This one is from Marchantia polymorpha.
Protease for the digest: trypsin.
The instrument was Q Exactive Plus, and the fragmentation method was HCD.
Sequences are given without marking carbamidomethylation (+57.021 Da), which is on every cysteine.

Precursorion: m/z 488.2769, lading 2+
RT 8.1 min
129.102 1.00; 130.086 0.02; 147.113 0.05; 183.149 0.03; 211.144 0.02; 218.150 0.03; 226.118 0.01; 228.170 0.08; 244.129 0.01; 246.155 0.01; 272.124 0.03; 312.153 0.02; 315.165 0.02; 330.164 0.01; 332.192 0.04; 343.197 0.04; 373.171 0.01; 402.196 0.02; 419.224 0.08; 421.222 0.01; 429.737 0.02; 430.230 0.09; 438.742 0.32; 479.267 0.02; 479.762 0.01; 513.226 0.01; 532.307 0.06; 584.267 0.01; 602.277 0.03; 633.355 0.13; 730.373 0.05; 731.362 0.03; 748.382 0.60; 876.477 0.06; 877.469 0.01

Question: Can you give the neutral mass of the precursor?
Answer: First m/z − 1.00728, then × 2: 974.539 Da.

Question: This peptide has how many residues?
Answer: 9 residues in total.

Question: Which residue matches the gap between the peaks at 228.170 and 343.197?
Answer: The two peaks differ by 115.027; this matches aspartate (D), residue mass 115.027.

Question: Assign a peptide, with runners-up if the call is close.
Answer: VKDTLSNAK
Confidence in the match: 99%

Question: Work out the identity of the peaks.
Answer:
- y_1-H2O, 129.102
- y_1-NH3, 130.086
- y_1, 147.113
- b_2-NH3, 211.144
- y_2, 218.150
- b_2, 228.170
- internal KD, 244.129
- internal DTL-H2O, 312.153
- y_3-NH3, 315.165
- internal DTL, 330.164
- y_3, 332.192
- b_3, 343.197
- y_4-NH3, 402.196
- y_4, 419.224
- y_8-H2O 2+, 429.737
- y_8-NH3 2+, 430.230
- y_8 2+, 438.742
- precursor-H2O 2+, 479.267
- precursor-NH3 2+, 479.762
- y_5, 532.307
- y_6, 633.355
- y_7-H2O, 730.373
- y_7-NH3, 731.362
- y_7, 748.382
- y_8, 876.477

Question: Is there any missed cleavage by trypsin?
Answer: Yes, 1; the enzyme did not cut after K2.

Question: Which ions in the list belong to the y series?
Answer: y1, y2, y3, y4, y5, y6, y7 and y8.

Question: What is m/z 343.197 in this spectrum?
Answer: m/z 343.197 represents b_3, namely the first 3 residues (VKD), charge 1+.

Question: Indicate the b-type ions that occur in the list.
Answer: b2 and b3.